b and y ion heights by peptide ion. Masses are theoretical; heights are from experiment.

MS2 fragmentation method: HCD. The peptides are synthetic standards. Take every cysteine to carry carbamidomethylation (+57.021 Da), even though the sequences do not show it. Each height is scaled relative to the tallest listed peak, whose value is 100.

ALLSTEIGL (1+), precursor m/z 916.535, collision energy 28
615.335;100 = b(6)
298.213;30 = b(3)
728.419;29 = b(7)
185.128;15 = b(2)
302.207;14 = y(3)
385.245;14 = b(4)
785.440;12 = b(8)
532.298;7 = y(5)
486.292;6 = b(5)
189.123;5 = y(2)
619.330;5 = y(6)
732.414;4 = y(7)

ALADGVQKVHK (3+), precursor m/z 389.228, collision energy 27
491.277;100 = y(9)^2+
455.759;20 = y(8)^2+
398.245;19 = y(7)^2+
547.819;17 = y(10)^2+
185.128;16 = b(2)
639.394;10 = y(5)
147.113;8 = y(1)
284.172;6 = y(2)
795.484;6 = y(7)
511.335;4 = y(4)
910.510;3 = y(8)
383.240;3 = y(3)
738.462;2 = y(6)
369.735;1 = y(6)^2+
256.166;1 = b(3)
320.200;1 = y(5)^2+

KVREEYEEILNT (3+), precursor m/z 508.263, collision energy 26
588.798;100 = b(9)^2+
120.066;68 = y(1)
532.256;54 = b(8)^2+
645.340;34 = b(10)^2+
234.108;20 = y(2)
702.362;16 = b(11)^2+
1063.505;7 = b(8)
467.735;5 = b(7)^2+
1176.589;5 = b(9)
403.214;3 = b(6)^2+
321.682;2 = b(5)^2+
934.463;1 = b(7)
347.193;1 = y(3)
642.357;1 = b(5)
805.420;1 = b(6)
384.272;1 = b(3)
513.314;1 = b(4)